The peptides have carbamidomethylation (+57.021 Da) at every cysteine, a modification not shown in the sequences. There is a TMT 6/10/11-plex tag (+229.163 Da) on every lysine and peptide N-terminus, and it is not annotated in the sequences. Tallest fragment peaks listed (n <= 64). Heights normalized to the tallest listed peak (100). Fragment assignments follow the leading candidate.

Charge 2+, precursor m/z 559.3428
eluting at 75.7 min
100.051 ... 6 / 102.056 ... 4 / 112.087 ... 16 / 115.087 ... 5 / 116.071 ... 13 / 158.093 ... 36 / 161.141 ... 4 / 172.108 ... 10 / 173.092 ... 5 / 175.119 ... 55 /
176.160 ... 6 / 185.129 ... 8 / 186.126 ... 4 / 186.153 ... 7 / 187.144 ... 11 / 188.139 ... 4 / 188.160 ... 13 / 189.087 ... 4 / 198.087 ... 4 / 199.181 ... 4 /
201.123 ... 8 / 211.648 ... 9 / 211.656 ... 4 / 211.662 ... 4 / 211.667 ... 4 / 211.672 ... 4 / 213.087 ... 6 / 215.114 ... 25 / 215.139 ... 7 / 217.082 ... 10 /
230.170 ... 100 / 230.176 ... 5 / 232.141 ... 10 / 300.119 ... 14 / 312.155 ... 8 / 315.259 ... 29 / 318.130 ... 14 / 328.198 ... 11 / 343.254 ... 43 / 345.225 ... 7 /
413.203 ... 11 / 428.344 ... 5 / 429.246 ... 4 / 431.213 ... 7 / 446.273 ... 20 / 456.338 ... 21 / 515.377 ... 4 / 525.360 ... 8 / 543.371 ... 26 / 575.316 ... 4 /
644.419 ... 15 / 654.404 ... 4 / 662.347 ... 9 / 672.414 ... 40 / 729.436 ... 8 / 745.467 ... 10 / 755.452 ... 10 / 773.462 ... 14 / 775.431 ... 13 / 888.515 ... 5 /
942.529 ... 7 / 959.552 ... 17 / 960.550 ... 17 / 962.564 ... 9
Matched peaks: {"y1": 175.12, "y2": 232.14, "y3": 345.23, "y4": 446.27, "y5": 575.32, "y6": 662.35, "y7": 775.43, "b1": 343.25, "b2": 456.34, "b3": 543.37, "b4": 672.41, "b5": 773.46, "y1-NH3": 158.09, "y2-NH3": 215.11, "y3-NH3": 328.20, "y4-NH3": 429.25, "b3-H2O": 525.36, "b4-H2O": 654.40, "b5-H2O": 755.45, "a1": 315.26, "a2": 428.34, "a3": 515.38, "a4": 644.42, "a5": 745.47, "int TL-CO": 187.14, "int SE-CO": 189.09, "int LS": 201.12, "int TL": 215.14, "int SE": 217.08, "int SET-H2O": 300.12, "int SET": 318.13, "int LSET": 431.21, "immonium E": 102.06, "immonium R-NH3": 112.09, "intact tag": 230.17}
Hits:
* LLSETLGR: 0.99
Precursor error: +0.4 ppm; Share of listed intensity explained: 74%; From protein: Cleavage and polyadenylation specificity factor subunit 5 (Cpsf5, Q0E8G6); Protein's organism: Drosophila melanogaster

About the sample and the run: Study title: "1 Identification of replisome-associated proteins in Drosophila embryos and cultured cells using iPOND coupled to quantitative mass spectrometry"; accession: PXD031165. This sample is of Drosophila melanogaster origin. The protein sample was treated with trypsin for digestion. Fragmented using HCD.